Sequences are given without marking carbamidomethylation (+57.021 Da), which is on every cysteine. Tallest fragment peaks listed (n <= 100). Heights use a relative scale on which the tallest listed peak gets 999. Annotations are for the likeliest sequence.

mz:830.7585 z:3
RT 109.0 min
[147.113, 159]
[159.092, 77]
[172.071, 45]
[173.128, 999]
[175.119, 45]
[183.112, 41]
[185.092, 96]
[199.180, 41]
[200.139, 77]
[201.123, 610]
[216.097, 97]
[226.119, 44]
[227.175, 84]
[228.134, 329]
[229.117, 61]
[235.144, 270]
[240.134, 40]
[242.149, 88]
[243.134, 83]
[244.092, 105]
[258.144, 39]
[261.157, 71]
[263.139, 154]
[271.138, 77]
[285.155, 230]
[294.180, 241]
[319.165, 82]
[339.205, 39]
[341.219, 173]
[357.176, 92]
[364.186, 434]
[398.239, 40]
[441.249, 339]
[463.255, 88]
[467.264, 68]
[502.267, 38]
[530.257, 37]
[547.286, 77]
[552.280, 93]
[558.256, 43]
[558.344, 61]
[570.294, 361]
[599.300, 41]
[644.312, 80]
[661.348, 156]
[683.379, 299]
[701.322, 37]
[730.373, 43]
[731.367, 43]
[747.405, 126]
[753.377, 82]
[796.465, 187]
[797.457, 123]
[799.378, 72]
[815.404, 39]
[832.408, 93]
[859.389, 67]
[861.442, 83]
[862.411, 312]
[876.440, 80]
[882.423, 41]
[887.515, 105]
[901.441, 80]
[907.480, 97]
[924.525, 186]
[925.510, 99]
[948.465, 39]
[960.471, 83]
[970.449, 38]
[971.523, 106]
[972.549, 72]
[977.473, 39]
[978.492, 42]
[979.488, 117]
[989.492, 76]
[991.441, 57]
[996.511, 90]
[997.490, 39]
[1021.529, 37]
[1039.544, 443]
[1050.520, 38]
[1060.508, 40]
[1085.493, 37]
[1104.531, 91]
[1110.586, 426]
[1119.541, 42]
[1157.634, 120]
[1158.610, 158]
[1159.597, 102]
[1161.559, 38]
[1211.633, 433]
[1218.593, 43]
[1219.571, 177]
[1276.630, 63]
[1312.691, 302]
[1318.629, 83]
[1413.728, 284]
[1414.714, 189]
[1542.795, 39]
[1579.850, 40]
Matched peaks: {"y1": 147.113, "internal-GN": 172.071, "a2": 173.128, "b2-H2O": 183.112, "internal-LL-CO": 199.180, "internal-NL-CO": 200.139, "b2": 201.123, "internal-SQ": 216.097, "internal-LL": 227.175, "internal-NL": 228.134, "internal-VY-CO": 235.144, "internal-QL": 242.149, "internal-LE": 243.134, "internal-DQ": 244.092, "internal-VY": 263.139, "internal-VGN": 271.138, "internal-GNL": 285.155, "y2": 294.180, "internal-DQL": 357.176, "b3": 364.186, "y3": 441.249, "b4": 463.255, "b5-H2O": 502.267, "y9-NH3(2+)": 547.286, "y4-H2O": 552.280, "y4": 570.294, "y5": 683.379, "b7-NH3": 730.373, "b7": 747.405, "y6": 796.465, "b8": 861.442, "y7-NH3": 907.480, "y7": 924.525, "b9": 948.465, "y8-H2O": 1021.529, "y8": 1039.544, "y9": 1110.586, "y10": 1211.633, "y11": 1312.691, "y12": 1413.728}
Rank 1: TVYVGNLNSQTTTADQLLEFFK as its M+1 isotope
How sure: highly likely
Modified residues: none
Formula: C112H173N27O37
Monoisotopic mass: 2488.2486 Da
Protein match: Splicing regulatory glutamine/lysine-rich protein 1 (SREK1, Q8WXA9)
Neutral mass: 2489.254 Da (M+1 peak)
Order not fixed by the main ion series: T1-V2, G5-L7

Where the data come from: Species sampled: Homo sapiens. Experimental condition: strain: NB4; material: cells; medium: RPMI-1640; method: label-free nanoLC-MS/MS, Q Exactive, Top10 HCD. The peptides come from proteins digested with trypsin. Fragment ions were generated by HCD.